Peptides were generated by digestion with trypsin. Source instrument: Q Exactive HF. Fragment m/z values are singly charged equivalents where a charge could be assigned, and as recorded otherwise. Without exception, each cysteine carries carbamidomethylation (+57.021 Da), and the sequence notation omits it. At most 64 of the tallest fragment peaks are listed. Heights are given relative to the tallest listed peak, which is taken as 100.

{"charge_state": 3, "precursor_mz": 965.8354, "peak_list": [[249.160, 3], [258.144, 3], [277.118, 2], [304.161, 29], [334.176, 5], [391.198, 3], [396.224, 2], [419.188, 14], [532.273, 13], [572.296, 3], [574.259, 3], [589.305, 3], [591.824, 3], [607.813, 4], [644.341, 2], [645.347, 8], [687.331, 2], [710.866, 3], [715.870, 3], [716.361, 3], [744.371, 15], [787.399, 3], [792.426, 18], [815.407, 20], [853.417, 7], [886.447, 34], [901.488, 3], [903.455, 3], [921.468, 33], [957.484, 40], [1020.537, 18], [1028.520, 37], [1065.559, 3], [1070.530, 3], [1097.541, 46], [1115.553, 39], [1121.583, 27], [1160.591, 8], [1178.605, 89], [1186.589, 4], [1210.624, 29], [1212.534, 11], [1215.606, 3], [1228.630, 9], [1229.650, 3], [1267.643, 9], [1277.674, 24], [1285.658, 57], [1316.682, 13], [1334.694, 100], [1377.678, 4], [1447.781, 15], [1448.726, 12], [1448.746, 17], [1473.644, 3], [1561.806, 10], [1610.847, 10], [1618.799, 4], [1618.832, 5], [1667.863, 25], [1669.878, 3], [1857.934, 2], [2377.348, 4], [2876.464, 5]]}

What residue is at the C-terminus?
R, that is, arginine.

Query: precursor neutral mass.
The neutral mass is 2894.484 Da, from (m/z − 1.00728) × 3.

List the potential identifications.
KAMGDAAVAAAASIGYIGVGTVEFLLDER
Probability correct: 99%

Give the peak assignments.
int(SIG) 258.144, int(EF) 277.118, y2 304.161, int(IGY) 334.176, int(GYIG) 391.198, y3 419.188, y4 532.273, b8 744.371, y6 792.426, b9 815.407, b10 886.447, y7-18 903.455, y7 921.468, b11 957.484, y8 1020.537, b12 1028.520, b13-18 1097.541, b13 1115.553, y9 1121.583, y10-18 1160.591, y10 1178.605, b14-18 1210.624, b14 1228.630, b15-18 1267.643, y11 1277.674, b15 1285.658, y12-18 1316.682, y12 1334.694, y13 1447.781, b16 1448.726, b17 1561.806, y14 1610.847, b18 1618.832, y15 1667.863

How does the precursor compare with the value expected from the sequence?
The calculated m/z is 965.8355, so the error is -0.1 ppm.

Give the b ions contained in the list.
b8, b9, b10, b11, b12, b13, b14, b15, b16, b17 and b18.

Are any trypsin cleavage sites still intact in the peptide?
The chain stayed uncut after K1, which makes 1.

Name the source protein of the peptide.
Biotin carboxylase, chloroplastic (CAC2, O04983), residues 325 to 353; it is shared, with other genes numbering 4.